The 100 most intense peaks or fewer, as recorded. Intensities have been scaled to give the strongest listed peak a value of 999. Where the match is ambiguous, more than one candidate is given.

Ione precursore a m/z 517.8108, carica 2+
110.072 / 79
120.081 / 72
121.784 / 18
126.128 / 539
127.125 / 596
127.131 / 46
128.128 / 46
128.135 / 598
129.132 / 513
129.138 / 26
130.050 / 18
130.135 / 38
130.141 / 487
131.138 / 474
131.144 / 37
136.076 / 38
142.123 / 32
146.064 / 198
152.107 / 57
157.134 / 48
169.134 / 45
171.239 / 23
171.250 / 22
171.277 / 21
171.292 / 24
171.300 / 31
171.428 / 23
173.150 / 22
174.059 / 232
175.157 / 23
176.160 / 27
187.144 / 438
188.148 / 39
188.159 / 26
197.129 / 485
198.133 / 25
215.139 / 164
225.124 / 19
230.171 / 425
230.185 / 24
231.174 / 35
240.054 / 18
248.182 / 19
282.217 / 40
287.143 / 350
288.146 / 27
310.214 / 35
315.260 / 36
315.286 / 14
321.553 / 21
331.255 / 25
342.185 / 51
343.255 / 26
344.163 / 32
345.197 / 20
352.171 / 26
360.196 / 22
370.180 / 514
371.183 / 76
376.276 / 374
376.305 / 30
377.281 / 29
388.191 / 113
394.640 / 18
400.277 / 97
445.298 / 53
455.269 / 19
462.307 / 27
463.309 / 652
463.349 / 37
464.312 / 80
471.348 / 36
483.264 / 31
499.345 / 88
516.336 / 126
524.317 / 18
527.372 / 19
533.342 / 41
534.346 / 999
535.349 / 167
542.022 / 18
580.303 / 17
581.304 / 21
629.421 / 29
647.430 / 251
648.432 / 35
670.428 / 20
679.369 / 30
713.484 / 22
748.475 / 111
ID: [+42.0106]-MLTLASK[+229.1629] [0.99]
Modified residues: acetylation on the N-terminus and a TMT 6/10/11-plex tag on K7 | Chemical formula: C43[13C]4H84N9[15N]O13S | Calculated monoisotopic mass: 1033.6045 Da | Intensity explained: 85% | Bonds covered: 6 of 6 | Source protein: NEDD8-conjugating enzyme UBE2F (UBE2F, Q969M7) | Protein's organism: Homo sapiens | Precursor neutral mass: 1033.607 Da | Order not shown by the fragments: none
Peak annotations:
reporter ion: 126.128
reporter ion: 127.125
reporter ion: 127.131
reporter ion: 128.128
reporter ion: 128.135
reporter ion: 129.132
reporter ion: 129.138
reporter ion: 130.135
reporter ion: 130.141
reporter ion: 131.138
reporter ion: 131.144
a1: 146.064
b1: 174.059
int. LT-CO: 187.144
int. LT-CO iso1: 188.148
int. LT-H2O: 197.129
int. LT-H2O iso1: 198.133
int. LT: 215.139
intact tag: 230.171
intact tag iso1: 231.174
b2: 287.143
b2 iso1: 288.146
a3: 360.196
b3-H2O: 370.180
b3-H2O iso1: 371.183
y1: 376.276
y1 iso1: 377.281
b3: 388.191
y2-H2O: 445.298
y2: 463.309
y2 iso1: 464.312
b4-H2O: 483.264
y3-H2O: 516.336
y3: 534.346
y3 iso1: 535.349
y4-H2O: 629.421
y4: 647.430
y4 iso1: 648.432
y5: 748.475

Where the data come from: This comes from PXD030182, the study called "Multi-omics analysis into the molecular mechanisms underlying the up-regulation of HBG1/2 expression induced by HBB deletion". organism=Homo sapiens. Sample details: strain: HUDEP2; material: cells; mixed conditions: wild type and HBB knockout. Proteolysis: trypsin. Peptides were fragmented with HCD and the spectra were recorded on LTQ Orbitrap.